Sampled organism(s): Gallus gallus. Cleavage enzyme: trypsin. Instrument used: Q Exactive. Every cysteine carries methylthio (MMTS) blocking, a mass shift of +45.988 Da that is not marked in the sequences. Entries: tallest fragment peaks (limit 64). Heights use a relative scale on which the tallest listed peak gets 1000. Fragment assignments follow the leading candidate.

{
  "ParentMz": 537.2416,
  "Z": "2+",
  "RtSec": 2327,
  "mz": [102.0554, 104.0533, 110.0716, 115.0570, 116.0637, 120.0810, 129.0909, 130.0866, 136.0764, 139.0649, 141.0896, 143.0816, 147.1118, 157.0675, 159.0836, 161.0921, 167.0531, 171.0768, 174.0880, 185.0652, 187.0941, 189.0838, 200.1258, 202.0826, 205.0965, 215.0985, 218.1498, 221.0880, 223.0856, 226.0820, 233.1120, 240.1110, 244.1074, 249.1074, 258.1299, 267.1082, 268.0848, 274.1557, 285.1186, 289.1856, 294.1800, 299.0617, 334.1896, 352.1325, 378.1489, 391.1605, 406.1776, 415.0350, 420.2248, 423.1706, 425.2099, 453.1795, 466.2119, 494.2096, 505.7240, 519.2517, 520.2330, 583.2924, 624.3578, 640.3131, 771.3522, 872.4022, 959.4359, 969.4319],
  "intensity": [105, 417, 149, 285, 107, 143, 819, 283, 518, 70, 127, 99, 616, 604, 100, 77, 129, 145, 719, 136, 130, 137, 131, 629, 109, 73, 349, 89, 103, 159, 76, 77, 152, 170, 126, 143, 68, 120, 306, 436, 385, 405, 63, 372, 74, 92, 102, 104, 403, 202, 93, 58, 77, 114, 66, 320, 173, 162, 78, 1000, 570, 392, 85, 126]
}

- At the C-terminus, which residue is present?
  K = lysine.

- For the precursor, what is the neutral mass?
  1072.469 Da = 2 × (m/z − 1.00728).

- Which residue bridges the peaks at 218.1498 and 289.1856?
  The residue matching the gap of 71.0358 is alanine (A), residue mass 71.0371.

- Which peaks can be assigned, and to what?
  147.1118 y1 +K, 218.1498 y2 +A, 289.1856 y3 +A, 420.2248 y4 +M, 583.2924 y5 +Y, 640.3131 y6 +G, 771.3522 y7 +M, 872.4022 y8 +T, 959.4359 y9 +S, 202.0826 b2 +NS, 130.0866 y1-NH3, 285.1186 b3-H2O, 174.0880 a2, 143.0816 int(AA), 352.1325 int(MGY), 423.1706 int(GYMA), 453.1795 int(TMGY), 104.0533 Imm-M, 136.0764 Imm-Y

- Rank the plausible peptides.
  1) NSTMGYMAAK [0.99]

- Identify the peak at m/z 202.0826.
  The annotation at m/z 202.0826 is b2, which stands for the first 2 residues (NS), charge 1+.

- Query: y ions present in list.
  y1, y2, y3, y4, y5, y6, y7, y8 and y9.